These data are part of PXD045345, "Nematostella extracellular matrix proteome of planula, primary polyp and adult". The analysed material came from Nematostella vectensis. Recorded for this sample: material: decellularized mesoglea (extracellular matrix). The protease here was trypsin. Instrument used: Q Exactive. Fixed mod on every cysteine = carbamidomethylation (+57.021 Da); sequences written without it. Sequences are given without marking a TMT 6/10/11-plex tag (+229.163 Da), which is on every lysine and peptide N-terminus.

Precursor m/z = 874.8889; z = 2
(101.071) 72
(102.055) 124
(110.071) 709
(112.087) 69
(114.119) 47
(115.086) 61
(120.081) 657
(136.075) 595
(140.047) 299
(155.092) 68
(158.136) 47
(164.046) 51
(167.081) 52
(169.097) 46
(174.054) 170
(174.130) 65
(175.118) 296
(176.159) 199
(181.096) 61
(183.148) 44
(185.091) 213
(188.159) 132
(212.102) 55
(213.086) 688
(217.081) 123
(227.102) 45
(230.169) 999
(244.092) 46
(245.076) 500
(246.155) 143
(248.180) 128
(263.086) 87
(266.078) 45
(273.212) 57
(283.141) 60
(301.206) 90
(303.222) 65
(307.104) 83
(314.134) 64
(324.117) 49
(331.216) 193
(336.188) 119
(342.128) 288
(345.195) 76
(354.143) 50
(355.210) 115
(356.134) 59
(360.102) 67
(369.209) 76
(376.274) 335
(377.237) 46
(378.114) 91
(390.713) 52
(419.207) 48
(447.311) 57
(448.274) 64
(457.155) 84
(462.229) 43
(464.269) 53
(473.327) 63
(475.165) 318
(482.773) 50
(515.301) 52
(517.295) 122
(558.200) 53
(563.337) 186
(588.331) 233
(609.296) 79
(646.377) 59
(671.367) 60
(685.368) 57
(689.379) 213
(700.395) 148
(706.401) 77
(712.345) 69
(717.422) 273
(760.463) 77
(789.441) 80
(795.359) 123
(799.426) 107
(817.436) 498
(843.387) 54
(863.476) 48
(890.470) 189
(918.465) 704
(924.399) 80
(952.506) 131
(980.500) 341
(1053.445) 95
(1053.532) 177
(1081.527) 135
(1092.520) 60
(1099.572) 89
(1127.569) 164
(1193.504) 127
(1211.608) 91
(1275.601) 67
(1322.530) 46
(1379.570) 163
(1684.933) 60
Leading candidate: TWATQYFM[Oxidation]PDED 99%
Chemical formula: C76[13C]4H110N15[15N]O26S; Calculated monoisotopic mass: 1747.7602 Da; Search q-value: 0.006; Neutral mass: 1747.763 Da
Fragment annotation: 101.071 (imm Q); 102.055 (imm E); 120.081 (imm F); 136.075 (imm Y); 230.169 (tag ion); 245.076 (y2-H2O); 263.086 (y2); 303.222 (a1); 324.117 (internal PDE-H2O); 331.216 (b1); 342.128 (internal PDE); 360.102 (y3-H2O); 378.114 (y3); 457.155 (y4-H2O); 475.165 (y4); 517.295 (b2); 558.200 (y5-CH4SO); 588.331 (b3); 671.367 (b4-H2O); 689.379 (b4); 789.441 (a5); 799.426 (b5-H2O); 817.436 (b5); 952.506 (a6); 980.500 (b6); 1099.572 (a7); 1127.569 (b7)